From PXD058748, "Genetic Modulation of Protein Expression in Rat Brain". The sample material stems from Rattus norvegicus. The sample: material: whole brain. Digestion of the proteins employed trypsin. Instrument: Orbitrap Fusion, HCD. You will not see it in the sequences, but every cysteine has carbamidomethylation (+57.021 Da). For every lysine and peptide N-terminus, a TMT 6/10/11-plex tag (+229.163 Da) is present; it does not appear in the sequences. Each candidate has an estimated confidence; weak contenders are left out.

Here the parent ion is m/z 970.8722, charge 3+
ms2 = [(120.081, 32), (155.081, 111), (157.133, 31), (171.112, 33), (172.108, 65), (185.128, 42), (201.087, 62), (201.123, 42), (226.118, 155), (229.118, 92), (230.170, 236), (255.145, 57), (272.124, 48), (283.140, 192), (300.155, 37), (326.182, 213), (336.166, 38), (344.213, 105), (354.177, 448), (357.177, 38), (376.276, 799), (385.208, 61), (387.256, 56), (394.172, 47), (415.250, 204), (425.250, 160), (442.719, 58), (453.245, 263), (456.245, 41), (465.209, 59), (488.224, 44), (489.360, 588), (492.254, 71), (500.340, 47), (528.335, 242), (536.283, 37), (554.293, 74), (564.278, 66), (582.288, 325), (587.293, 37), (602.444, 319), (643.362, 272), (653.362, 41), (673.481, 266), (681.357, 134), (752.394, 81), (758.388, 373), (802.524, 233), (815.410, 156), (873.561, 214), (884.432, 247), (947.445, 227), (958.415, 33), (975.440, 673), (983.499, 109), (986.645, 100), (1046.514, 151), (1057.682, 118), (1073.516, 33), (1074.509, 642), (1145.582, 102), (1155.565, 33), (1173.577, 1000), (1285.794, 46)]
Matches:
  NAIDDGCVVPGAGAVEVALAEALIK (confident)
PTMs: only the fixed ones | Chemical formula: C122[13C]8H218N30[15N]2O40S | Theoretical neutral mass: 2909.5938 Da | Precursor mass error: +0.3 ppm | Intensity explained: 81% | Cleavages seen: 18 of 24 | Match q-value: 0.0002 | Protein match: T-complex protein 1 subunit zeta (Cct6a, F7ELS2) | Position in protein: 432-456 | Organism: Rattus norvegicus | Neutral mass: 2909.595 Da | Residues the ladder does not order: P10-V15, E16-V17
Fragment annotation:
y1: 376.276
y2: 489.360
y3: 602.444
y4: 673.481
y5: 802.524
y6: 873.561
y7: 986.645
y8: 1057.682
y10: 1285.794
b1: 344.213
b2: 415.250
b3: 528.335
b4: 643.362
b5: 758.388
b6: 815.410
b7: 975.440
b8: 1074.509
b9: 1173.577
b7-NH3: 958.415
b9-H2O: 1155.565
a2: 387.256
a3: 500.340
a7: 947.445
a8: 1046.514
a9: 1145.582
int. PG: 155.081
int. AI-CO: 157.133
int. AV: 171.112
int. AI: 185.128
int. AE: 201.087
int. ID-CO: 201.123
int. PGA: 226.118
int. ID: 229.118
int. AEA: 272.124
int. PGAG: 283.140
int. AID: 300.155
int. PGAGA: 354.177
int. GAVE: 357.177
int. ALAE: 385.208
int. PGAGAV: 453.245
tag ion: 230.170